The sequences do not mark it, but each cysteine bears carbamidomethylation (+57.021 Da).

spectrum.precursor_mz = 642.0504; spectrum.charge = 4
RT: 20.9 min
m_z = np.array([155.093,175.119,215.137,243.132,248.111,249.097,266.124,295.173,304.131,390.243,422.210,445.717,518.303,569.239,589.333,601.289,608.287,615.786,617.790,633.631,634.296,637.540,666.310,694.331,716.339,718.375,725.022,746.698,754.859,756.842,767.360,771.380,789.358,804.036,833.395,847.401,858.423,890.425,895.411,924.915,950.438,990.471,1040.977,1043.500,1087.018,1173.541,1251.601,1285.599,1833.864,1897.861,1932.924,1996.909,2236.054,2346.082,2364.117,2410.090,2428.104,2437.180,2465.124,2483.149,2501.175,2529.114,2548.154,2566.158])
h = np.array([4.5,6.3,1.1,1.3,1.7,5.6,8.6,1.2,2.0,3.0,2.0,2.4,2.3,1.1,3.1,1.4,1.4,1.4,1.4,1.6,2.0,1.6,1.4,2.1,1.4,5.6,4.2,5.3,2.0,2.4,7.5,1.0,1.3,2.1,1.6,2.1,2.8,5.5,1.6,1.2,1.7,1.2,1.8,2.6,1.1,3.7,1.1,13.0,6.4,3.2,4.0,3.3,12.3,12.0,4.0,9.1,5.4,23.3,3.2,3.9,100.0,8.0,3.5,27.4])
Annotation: 175.119 is y1 | 390.243 is y3 | 518.303 is y4 | 589.333 is y5 | 295.173 is y5^2+ | 718.375 is y6 | 833.395 is y7 | 890.425 is y8 | 445.717 is y8^2+ | 1897.861 is y17 | 1996.909 is y18 | 666.310 is y18^3+ | 767.360 is y21^3+ | 2428.104 is y22 | 266.124 is b2 | 422.210 is b4 | 569.239 is b5 | 990.471 is y18-NH3^2+ | 2236.054 is y21-CH4SO | 2364.117 is y22-CH4SO | 2410.090 is y22-H2O | 248.111 is b2-H2O | 249.097 is b2-NH3 | 637.540 is parent-H2O^4+ | 304.131 is int GVM[Oxidation]
Possible peptides:
  HQGVM[Oxidation]VGMGQK[Acetyl]DSYVGDEAQSKR | 55%
Neutral mass: 2564.172 Da

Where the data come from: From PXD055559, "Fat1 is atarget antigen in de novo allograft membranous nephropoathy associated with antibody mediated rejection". Sample from Homo sapiens. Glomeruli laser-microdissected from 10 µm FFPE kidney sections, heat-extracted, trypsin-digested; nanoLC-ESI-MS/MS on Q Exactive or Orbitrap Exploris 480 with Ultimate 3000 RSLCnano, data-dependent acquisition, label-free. Recorded for this sample: material: kidney allograft glomeruli (laser-microdissected, FFPE). The proteins underwent trypsin digestion.